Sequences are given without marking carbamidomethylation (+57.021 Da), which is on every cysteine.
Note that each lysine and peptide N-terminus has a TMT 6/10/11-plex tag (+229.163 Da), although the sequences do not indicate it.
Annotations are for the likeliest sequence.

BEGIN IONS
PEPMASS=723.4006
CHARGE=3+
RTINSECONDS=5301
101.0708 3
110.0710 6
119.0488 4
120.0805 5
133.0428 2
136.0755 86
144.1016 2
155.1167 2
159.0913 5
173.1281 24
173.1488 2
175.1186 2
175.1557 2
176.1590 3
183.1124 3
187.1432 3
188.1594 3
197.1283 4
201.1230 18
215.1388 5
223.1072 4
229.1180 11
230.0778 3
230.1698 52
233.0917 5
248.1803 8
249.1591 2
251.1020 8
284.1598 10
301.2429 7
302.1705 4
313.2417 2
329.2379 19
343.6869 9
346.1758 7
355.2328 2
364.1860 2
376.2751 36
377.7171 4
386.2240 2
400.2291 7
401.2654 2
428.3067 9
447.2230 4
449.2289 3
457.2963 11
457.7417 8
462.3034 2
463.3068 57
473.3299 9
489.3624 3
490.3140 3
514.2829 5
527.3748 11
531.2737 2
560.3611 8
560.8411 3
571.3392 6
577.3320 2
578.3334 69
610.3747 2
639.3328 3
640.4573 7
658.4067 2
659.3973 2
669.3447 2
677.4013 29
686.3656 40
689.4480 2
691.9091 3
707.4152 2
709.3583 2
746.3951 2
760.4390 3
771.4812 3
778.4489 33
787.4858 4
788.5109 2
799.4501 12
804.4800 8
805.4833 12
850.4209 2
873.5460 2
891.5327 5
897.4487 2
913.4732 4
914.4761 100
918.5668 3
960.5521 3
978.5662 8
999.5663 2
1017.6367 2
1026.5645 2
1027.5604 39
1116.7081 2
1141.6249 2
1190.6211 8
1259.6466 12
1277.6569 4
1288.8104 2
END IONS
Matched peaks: 914.4761 [b6], 136.0755 [immonium Y], 578.3334 [y3], 463.3068 [y2], 230.1698 [cleaved tag], 686.3656 [b4], 1027.5604 [b7], 376.2751 [y1], 778.4489 [y5], 677.4013 [y4], 173.1281 [int. SL-CO], 329.2379 [b1], 201.1230 [int. SL], 1259.6466 [b9-H2O], 799.4501 [b5], 229.1180 [int. DI], 457.2963 [b2], 284.1598 [int. SLT-H2O], 1190.6211 [b8], 251.1020 [int. YS], 978.5662 [y7], 301.2429 [a1], 346.1758 [int. IYS-H2O], 571.3392 [b3], 215.1388 [int. LT], 891.5327 [y6], 233.0917 [int. YS-H2O], 302.1705 [int. SLT], 197.1283 [int. LT-H2O], 223.1072 [int. YS-CO], 1277.6569 [b9], 187.1432 [int. LT-CO], 960.5521 [y7-H2O], 760.4390 [y5-H2O], 101.0708 [immonium Q], 183.1124 [int. SL-H2O], 230.0778 [int. ND], 1141.6249 [y8], 659.3973 [y4-H2O], 999.5663 [a7], 364.1860 [int. IYS], 897.4487 [b6-NH3], 669.3447 [b4-NH3]
Candidates, best first:
1. VQNDIDIYSLTVDSK (prob. 99%)
PTMs: only the fixed ones | Elemental formula: C90[13C]8H160N20[15N]2O32 | Error: +1.0 ppm | Bonds covered: 14 of 14 | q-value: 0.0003 | Protein match: Inter-alpha-trypsin inhibitor heavy chain H4 (ITIH4, Q3T052) | Residues: 30-44 | Taxon: Bos taurus | Precursor neutral mass: 2167.180 Da
Another precursor seems to contribute: VVVLPFPSK, 2+, precursor 722.47. Ions: 428.3067 [b2], 527.3748 [b3], 560.3611 [y3], 640.4573 [b4], 804.4800 [y5]

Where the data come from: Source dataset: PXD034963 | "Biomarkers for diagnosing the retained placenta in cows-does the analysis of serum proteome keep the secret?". The sample was obtained from Bos taurus. The sample: material: serum; time: 12-24 h after calving; mixed groups: retained placenta and physiologic puerperium samples plus pooled internal standard. Digestion protease: trypsin. Data were collected on Q Exactive.